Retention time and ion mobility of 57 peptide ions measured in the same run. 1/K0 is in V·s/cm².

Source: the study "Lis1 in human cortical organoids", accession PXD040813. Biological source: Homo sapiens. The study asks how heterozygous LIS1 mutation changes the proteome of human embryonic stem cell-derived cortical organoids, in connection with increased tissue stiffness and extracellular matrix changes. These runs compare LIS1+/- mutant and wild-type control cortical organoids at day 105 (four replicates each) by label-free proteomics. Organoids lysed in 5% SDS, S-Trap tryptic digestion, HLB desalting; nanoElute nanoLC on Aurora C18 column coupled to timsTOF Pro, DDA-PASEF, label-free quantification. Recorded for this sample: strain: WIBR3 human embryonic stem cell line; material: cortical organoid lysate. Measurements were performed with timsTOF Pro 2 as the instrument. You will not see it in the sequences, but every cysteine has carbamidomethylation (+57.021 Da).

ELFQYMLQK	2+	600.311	56.1	0.884
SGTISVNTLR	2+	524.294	27.9	0.821
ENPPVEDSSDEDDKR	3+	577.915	9.6	0.835
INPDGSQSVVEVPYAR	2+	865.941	45.9	1.012
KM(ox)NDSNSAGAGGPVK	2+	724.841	3.7	0.925
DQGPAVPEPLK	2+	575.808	37.8	0.831
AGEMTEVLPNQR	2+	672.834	32.6	0.914
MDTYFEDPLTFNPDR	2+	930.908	69.8	1.056
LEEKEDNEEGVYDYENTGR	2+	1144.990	28.6	1.170
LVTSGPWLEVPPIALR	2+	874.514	81.4	1.049
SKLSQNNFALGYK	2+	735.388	31.0	0.971
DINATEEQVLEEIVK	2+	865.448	78.7	1.047
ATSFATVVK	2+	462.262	25.6	0.777
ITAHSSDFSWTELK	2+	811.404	46.3	1.016
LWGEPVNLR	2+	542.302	47.9	0.845
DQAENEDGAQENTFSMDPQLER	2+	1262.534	50.6	1.203
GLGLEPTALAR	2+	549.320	46.5	0.859
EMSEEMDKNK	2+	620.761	4.3	0.890
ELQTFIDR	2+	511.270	37.4	0.811
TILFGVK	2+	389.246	41.3	0.708
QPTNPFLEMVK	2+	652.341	59.1	0.924
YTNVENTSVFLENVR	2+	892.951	54.8	1.064
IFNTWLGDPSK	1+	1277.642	55.3	1.533
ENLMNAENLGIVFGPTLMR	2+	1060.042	85.6	1.161
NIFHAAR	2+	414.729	9.3	0.747
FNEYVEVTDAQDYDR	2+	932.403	47.8	1.061
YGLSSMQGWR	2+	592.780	44.8	0.851
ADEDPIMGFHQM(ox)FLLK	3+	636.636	69.3	0.784
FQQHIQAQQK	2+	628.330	6.8	0.911
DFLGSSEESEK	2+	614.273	27.2	0.887
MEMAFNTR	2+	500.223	29.8	0.806
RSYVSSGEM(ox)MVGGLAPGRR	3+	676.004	33.5	0.902
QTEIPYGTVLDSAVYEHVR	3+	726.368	61.0	0.930
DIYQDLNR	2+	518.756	34.4	0.818
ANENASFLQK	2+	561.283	19.9	0.851
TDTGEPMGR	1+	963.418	7.8	1.303
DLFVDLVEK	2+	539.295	66.0	0.859
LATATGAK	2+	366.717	2.0	0.691
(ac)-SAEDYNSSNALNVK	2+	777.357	47.0	0.999
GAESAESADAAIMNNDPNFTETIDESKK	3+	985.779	52.3	1.033
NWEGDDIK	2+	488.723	20.7	0.801
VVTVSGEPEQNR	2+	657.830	15.4	0.904
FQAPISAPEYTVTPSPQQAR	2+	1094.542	53.9	1.163
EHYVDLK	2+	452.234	12.6	0.786
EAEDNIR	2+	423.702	4.4	0.760
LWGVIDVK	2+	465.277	54.9	0.789
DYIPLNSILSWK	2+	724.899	83.0	0.948
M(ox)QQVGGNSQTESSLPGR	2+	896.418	19.0	1.029
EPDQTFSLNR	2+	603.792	30.9	0.879
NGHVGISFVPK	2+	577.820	29.8	0.875
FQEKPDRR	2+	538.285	2.4	0.810
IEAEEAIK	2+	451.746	17.2	0.773
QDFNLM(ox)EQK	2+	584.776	22.9	0.874
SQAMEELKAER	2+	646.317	15.2	0.914
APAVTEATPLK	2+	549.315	39.7	0.860
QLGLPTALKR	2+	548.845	28.9	0.866
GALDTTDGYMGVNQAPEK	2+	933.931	41.8	1.060